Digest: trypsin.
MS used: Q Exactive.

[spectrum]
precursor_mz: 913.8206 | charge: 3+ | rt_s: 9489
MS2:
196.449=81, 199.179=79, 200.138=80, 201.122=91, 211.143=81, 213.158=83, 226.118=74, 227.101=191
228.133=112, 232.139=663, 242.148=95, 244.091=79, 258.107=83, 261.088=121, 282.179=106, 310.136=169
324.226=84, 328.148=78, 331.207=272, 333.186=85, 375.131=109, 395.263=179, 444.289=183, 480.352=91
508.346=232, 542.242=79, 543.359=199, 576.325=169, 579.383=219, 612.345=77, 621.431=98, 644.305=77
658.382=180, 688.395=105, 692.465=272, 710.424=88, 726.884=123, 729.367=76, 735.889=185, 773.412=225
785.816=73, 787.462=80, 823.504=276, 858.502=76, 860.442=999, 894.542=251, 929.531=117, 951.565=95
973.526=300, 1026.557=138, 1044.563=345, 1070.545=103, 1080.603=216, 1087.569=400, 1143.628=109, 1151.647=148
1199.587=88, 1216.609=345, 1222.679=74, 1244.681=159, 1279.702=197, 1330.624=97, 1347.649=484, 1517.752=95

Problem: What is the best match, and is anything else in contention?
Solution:
* APILLALMAGEAAGIMENISDDVIVGR - very strong, 99%

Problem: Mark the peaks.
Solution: 860.442 y8+ | 232.139 y2+ | 1347.649 y12+ | 1087.569 y10+ | 1216.609 y11+ | 973.526 y9+ | 823.504 b8+ | 331.207 y3+ | 692.465 b7+ | 894.542 b9+ | 508.346 b5+ | 773.412 y7+ | 579.383 b6+ | 1080.603 b11+ | 543.359 y5+ | 1279.702 b14+ | 444.289 y4+ | 658.382 y6+ | 395.263 b4+ | 1151.647 b12+ | 261.088 ME internal | 228.133 NI internal | 375.131 MEN internal | 282.179 b3+ | 1070.545 y10-NH3+ | 621.431 PILLAL internal | 1330.624 y12-NH3+ | 1517.752 y14+ | 242.148 AGI internal | 951.565 b10+ | 201.122 IS internal | 480.352 a5+ | 1199.587 y11-NH3+ | 324.226 PIL internal | 258.107 AGE internal | 213.158 VI internal | 211.143 PI internal | 200.138 NI-CO internal | 244.091 EN internal | 1222.679 b13+

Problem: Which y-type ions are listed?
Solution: y2, y3, y4, y5, y6, y7, y8, y9, y10, y11, y12 and y14.

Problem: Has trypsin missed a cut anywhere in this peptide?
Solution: No missed cleavages.

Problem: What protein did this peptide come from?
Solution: Lysine-specific histone demethylase (KDM1A, A0A671V9X6), residues 701 to 727.

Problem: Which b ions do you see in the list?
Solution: b3, b4, b5, b6, b7, b8, b9, b10, b11, b12, b13 and b14.